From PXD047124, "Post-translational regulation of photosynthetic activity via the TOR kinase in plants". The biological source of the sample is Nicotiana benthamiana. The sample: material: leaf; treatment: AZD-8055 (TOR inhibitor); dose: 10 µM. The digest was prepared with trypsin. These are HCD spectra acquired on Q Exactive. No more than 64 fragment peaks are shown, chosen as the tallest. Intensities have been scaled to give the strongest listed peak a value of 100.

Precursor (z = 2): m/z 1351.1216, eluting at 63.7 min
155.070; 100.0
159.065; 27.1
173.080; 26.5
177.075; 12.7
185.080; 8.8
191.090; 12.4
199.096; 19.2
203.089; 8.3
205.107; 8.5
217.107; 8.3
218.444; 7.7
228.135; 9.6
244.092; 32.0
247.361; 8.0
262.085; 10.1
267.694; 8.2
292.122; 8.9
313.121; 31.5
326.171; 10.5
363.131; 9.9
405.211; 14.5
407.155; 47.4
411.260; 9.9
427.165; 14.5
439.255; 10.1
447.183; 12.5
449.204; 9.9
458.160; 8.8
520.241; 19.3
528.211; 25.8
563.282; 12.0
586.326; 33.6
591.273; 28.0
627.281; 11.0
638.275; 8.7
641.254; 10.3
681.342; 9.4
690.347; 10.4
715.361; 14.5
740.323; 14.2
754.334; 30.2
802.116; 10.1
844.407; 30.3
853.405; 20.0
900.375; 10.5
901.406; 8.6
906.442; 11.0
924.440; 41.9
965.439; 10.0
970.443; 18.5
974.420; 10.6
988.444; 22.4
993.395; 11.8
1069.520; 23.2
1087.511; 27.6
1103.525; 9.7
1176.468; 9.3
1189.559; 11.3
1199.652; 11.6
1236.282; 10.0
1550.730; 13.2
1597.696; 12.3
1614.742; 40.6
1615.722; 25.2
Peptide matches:
1. DQYIAYVAYPLDLFEEGSVTNM[Oxidation]F [99%]
PTMs: oxidation on M22 | Elemental formula: C125H177N25O40S | Calculated monoisotopic mass: 2700.2305 Da | Backbone bonds with an ion: 14 of 22 | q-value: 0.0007 | Order not shown by the fragments: D1-Q2, P10-L13, F14-E15, E16-S18, M22-F23
What each peak is:
- 313.121: y2+
- 427.165: y3+
- 528.211: y4+
- 627.281: y5+
- 900.375: y8+
- 1176.468: y10+
- 1614.742: y14+
- 244.092: b2+
- 407.155: b3+
- 520.241: b4+
- 591.273: b5+
- 754.334: b6+
- 853.405: b7+
- 924.440: b8+
- 1087.511: b9+
- 1550.730: y14-CH4SO+
- 1597.696: y14-NH3+
- 906.442: b8-H2O+
- 563.282: a5+
- 326.171: internal PLD
- 363.131: internal TNM[Oxidation]
- 405.211: internal QYI
- 439.255: internal PLDL
- 715.361: internal PLDLFE